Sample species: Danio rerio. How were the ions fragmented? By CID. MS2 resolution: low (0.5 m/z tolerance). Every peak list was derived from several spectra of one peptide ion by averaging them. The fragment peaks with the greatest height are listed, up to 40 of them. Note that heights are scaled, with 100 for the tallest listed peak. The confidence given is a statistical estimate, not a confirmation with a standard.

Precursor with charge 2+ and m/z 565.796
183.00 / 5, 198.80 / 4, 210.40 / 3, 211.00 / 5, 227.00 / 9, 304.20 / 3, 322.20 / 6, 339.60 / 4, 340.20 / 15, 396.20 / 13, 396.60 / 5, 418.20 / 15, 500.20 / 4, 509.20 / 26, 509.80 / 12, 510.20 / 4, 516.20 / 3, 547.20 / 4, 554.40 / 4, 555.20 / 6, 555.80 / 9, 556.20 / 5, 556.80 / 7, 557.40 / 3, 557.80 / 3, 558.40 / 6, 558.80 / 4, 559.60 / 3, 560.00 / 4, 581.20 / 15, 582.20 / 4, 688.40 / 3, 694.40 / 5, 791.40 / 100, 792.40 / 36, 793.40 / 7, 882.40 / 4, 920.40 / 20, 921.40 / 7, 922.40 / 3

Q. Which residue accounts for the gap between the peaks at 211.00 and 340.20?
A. gap=129.20; residue=glutamate (E); residue mass=129.04

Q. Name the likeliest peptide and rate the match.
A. LPEPLYNER, firm

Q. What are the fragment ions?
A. y2 (304.20), y3 (418.20), y4 (581.20), y5 (694.40), y6 (791.40), y6 2+ (396.20), y7 (920.40), y8 2+ (509.20), b2 (211.00), b3 (340.20), b3-H2O (322.20), y4 isotope (582.20), y6 isotope (792.40), y7 isotope (921.40)

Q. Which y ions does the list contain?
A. y2, y3, y4, y5, y6, y7 and y8.

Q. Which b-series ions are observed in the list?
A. b2 and b3.